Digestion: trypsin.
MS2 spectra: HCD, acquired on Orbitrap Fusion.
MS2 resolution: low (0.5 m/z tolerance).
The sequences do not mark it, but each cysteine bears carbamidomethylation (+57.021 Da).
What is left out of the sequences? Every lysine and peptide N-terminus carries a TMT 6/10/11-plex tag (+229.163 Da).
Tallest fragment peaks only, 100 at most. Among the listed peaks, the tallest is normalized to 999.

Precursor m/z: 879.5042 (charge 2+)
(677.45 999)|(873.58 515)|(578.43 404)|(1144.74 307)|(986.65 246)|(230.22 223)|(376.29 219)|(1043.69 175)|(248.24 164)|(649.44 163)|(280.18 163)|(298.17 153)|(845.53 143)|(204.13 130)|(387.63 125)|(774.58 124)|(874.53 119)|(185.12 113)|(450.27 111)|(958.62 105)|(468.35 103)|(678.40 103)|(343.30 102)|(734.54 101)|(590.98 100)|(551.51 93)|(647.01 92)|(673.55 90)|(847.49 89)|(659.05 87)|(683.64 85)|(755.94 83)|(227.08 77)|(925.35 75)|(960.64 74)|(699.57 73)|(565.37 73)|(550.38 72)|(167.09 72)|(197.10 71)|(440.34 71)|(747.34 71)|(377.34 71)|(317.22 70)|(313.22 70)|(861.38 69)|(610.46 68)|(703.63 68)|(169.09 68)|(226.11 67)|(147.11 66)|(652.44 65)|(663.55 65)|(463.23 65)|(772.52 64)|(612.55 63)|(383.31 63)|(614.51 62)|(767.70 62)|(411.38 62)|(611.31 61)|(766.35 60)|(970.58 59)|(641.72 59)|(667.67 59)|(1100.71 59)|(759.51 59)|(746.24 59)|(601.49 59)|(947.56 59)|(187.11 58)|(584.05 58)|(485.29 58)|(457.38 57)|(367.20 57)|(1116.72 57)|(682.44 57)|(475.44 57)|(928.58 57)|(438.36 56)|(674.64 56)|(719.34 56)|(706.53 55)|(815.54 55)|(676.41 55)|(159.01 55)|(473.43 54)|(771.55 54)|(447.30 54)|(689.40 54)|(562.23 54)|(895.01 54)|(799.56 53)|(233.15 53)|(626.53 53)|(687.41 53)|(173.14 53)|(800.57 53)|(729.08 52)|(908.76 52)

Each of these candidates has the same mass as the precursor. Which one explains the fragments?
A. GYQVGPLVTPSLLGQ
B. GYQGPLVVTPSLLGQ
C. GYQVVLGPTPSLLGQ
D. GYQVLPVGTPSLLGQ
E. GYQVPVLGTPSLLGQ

Select E (GYQVPVLGTPSLLGQ).

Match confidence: very high
Annotated peaks:
147.11 y1
204.13 y2
317.22 y3
614.51 y6
772.52 y8
450.27 b2
578.43 b3
677.45 b4
774.58 b5
873.58 b6
986.65 b7
1043.69 b8
1144.74 b9
187.11 y2-NH3
550.38 a3
649.44 a4
845.53 a6
958.62 a7
1116.72 a9
678.40 b4 13C
874.53 b6 13C